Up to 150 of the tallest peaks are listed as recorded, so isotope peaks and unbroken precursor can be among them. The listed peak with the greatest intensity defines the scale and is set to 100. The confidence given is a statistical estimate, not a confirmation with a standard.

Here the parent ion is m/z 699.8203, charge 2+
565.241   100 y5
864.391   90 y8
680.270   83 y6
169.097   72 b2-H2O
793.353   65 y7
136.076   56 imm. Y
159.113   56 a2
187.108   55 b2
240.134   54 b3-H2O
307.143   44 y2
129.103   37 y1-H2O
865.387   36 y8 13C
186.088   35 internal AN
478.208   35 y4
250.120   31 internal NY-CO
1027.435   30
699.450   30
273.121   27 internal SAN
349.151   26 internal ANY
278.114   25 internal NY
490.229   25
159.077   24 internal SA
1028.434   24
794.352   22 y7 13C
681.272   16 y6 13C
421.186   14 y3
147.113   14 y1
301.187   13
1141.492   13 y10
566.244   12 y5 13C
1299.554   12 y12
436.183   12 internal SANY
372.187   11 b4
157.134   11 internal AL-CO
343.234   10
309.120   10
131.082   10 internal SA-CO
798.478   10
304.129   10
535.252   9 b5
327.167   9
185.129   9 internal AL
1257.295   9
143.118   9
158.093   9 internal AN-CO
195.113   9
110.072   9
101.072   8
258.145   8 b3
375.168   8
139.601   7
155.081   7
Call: VSANYALDSGNC(+57.02)K
Confidence in the match: firm, 99%
Not ruled out: none close
Mods: carbamidomethylation on C12 | Monoisotopic mass: 1397.6245 Da | Matched intensity: 83% | Cleavages seen: 12 of 12 | Precursor neutral mass: 1397.626 Da

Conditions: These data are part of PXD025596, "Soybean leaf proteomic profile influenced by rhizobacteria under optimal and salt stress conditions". Sample origin: Glycine max. Sample conditions: material: leaf; setting: growth chamber, vermiculite; time: 28 days after planting. Digestion was done with trypsin. Acquired on Q Exactive HF.